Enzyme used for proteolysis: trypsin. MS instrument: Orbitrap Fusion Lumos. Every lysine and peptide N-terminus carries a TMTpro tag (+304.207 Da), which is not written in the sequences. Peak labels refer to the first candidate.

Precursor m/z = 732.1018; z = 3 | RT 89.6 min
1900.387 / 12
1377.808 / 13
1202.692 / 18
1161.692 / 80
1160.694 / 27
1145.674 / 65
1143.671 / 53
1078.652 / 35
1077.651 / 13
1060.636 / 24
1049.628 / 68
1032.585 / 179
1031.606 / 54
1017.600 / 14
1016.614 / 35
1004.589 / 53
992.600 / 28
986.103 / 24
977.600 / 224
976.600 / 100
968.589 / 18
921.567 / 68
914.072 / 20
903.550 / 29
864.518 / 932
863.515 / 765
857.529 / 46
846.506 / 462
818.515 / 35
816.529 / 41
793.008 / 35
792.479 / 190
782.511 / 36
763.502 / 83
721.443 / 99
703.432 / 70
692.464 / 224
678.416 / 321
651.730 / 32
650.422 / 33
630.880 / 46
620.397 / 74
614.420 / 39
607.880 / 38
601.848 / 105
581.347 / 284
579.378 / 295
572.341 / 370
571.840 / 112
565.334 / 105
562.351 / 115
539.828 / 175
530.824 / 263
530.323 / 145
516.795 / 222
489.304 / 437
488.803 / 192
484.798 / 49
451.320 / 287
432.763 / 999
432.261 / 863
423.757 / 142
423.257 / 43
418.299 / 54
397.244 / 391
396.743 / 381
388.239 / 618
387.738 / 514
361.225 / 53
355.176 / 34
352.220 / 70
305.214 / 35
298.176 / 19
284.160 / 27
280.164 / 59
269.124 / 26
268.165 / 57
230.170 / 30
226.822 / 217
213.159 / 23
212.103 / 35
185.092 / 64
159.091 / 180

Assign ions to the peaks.
451.320 is y1 +K | 579.378 is y2 +Q | 692.464 is y3 +L | 763.502 is y4 +A | 921.567 is y6 +GT | 992.600 is y7 +A | 1049.628 is y8 +G | 418.299 is b1 +L | 565.334 is b2 +M(ox) | 678.416 is b3 +L | 846.506 is b5 +PA | 1032.585 is b6 +W | 1145.674 is b7 +L | 1202.692 is b8 +G | 562.351 is y2-NH3 | 903.550 is y6-H2O | 1031.606 is y8-H2O | 614.420 is b3-CH4SO | 782.511 is b5-CH4SO | 968.589 is b6-CH4SO | 650.422 is a3 | 818.515 is a5 | 1004.589 is a6 | 355.176 is int(PAW) | 159.091 is immonium W | 305.214 is intact tag

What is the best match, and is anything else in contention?
LM(ox)LPAWLGAGTALQK
Match confidence: confident, 99%